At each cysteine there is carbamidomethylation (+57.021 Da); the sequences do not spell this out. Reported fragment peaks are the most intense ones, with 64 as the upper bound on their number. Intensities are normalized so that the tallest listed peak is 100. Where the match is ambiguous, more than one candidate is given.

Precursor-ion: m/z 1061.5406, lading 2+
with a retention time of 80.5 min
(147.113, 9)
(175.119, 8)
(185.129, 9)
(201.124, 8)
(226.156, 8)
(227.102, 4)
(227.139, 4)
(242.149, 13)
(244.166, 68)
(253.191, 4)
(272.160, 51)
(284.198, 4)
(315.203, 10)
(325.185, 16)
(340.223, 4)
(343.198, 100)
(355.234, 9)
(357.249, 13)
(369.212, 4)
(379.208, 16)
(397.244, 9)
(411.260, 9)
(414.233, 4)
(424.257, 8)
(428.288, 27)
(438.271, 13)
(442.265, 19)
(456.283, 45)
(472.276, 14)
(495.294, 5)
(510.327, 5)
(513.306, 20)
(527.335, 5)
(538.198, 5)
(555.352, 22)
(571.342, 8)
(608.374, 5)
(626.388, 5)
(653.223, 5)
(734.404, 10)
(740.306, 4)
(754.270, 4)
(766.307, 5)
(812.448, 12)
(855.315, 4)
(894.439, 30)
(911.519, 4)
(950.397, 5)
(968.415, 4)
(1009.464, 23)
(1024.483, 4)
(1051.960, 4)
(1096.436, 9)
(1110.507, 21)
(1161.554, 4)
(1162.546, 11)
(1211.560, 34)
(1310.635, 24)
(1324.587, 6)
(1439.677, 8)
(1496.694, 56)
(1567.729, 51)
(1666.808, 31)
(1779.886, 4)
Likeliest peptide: TGLAIVAGEVTTN[Deamidated]CYVDIPK [very high]
Modified residues: deamidation on N13
Chemical formula: C93H152N22O32S
Monoisotopic mass: 2121.0664 Da
Error: +0.1 ppm
Explained intensity: 80%
Protein: S-adenosylmethionine synthase (metK, Q1CY83)
Protein's organism: Myxococcus xanthus
Order not fixed by the main ion series: T1-L3
Annotated peaks: 147.11 is y1, 185.13 is int(LA), 201.12 is int(VT), 226.16 is y2-H2O, 227.14 is y2-NH3, 242.15 is int(GLA), 244.17 is y2, 272.16 is b3, 284.20 is int(AIV), 315.20 is a4, 325.19 is b4-H2O, 340.22 is y3-NH3, 343.20 is b4, 355.23 is int(GLAI), 357.25 is y3, 428.29 is a5, 438.27 is b5-H2O, 456.28 is b5, 472.28 is y4, 538.20 is int(N[Deamidated]CYV), 555.35 is b6, 571.34 is y5, 608.37 is b7-H2O, 626.39 is b7, 734.40 is y6, 812.45 is b9, 894.44 is y7, 911.52 is b10, 1009.46 is y8, 1110.51 is y9, 1211.56 is y10, 1310.64 is y11, 1439.68 is y12, 1496.69 is y13, 1567.73 is y14, 1666.81 is y15, 1779.89 is y16

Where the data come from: The sample derives from Myxococcus xanthus DK 1622. Experimental condition: strain: DK1622 derivative. Protein digestion was performed with trypsin. The peptides were measured on Q Exactive.